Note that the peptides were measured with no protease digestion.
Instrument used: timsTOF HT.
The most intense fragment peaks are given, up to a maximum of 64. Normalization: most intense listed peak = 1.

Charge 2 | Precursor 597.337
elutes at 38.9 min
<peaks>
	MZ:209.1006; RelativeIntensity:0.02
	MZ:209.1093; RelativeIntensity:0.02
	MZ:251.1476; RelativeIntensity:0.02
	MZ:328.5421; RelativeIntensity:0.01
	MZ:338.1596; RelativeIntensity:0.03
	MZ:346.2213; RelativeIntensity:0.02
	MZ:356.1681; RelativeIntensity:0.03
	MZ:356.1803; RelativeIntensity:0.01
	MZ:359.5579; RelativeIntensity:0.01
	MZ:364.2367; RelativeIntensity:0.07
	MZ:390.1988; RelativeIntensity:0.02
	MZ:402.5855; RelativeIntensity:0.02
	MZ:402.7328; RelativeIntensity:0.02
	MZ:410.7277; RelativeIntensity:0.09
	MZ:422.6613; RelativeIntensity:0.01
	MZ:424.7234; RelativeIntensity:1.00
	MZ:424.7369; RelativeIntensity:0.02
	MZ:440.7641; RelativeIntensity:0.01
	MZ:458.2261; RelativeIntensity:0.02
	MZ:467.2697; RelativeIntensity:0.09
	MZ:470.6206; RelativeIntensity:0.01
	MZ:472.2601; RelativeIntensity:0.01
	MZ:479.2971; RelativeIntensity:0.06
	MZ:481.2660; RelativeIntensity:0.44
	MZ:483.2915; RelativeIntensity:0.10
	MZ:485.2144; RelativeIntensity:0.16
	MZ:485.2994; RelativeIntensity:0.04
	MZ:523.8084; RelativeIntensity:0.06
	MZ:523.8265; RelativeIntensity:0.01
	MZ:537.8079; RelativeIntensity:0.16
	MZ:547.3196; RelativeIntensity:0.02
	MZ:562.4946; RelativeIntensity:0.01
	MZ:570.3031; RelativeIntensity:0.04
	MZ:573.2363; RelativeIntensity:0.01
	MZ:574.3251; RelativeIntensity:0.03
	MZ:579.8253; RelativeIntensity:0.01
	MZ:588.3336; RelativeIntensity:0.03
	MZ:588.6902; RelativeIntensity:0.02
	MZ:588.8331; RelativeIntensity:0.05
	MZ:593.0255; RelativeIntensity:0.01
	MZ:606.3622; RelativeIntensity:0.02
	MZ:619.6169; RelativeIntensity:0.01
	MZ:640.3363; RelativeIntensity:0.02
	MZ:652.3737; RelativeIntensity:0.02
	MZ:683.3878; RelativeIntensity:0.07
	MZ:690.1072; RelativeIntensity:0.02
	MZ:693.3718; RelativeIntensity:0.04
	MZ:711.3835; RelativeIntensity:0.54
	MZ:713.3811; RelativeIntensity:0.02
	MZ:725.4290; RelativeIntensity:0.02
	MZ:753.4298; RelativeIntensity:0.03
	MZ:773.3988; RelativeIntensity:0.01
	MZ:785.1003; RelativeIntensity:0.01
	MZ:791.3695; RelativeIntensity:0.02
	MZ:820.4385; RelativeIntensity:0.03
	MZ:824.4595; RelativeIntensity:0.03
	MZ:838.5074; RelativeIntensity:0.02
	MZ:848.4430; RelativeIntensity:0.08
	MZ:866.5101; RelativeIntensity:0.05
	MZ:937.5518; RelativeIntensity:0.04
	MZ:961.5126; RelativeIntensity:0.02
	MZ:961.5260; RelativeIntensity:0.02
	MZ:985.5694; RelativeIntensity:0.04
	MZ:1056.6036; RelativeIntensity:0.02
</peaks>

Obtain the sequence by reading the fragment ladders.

Precursor m/z 597.337 at 2+ works out to 1192.659 Da neutral mass.

y series from the C-terminal end, starting value H2O + H+ (19.018):
y(n) 483.2915: +464.2737 = unidentified residues
y(n) 838.5074: +355.2159 = unidentified residues
y(n) 985.5694: +147.0620 = F
y(n) 1056.6036: +71.0342 = A
End of the y ladder to MH+: 137.06 = H

b series read N-terminus first; origin at a proton (1.007):
b2 209.1006: +208.0933 = a gap, perhaps A + H
b3 356.1681: +147.0675 = F
b4 485.2144: +129.0463 = E
b6 711.3835: +226.1691 = a gap consistent with L/I + L/I
b7 848.4430: +137.0595 = H
b8 961.5260: +113.0830 = L/I
Step from the last b ion to MH+ less water: 214.13 = a gap, perhaps L/I + T

Result: HAFE(226.1691 Da)HL(214.13 Da), incomplete where a mass is shown. Each L may be isoleucine.

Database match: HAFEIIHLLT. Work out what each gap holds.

The gap of 226.1691 is II, calculated 226.168.
The gap of 214.13 is LT, calculated 214.132.
Its calculated mass is 1192.660 Da, and the precursor gives 1192.659.

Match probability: 0.99
Fragment assignments: b2 (209.1006); internal IH (251.1476); b3-H2O (338.1596); b3 (356.1681); internal IIH (364.2367); internal FEI (390.1988); b7++ (424.7234); b8-H2O++ (472.2601); b8++ (481.2660); y4 (483.2915); b4 (485.2144); b9++ (537.8079); p-H2O++ (588.3336); a6 (683.3878); b6-H2O (693.3718); b6 (711.3835); y7 (838.5074); b7 (848.4430); b8 (961.5260); y8 (985.5694); y9 (1056.6036)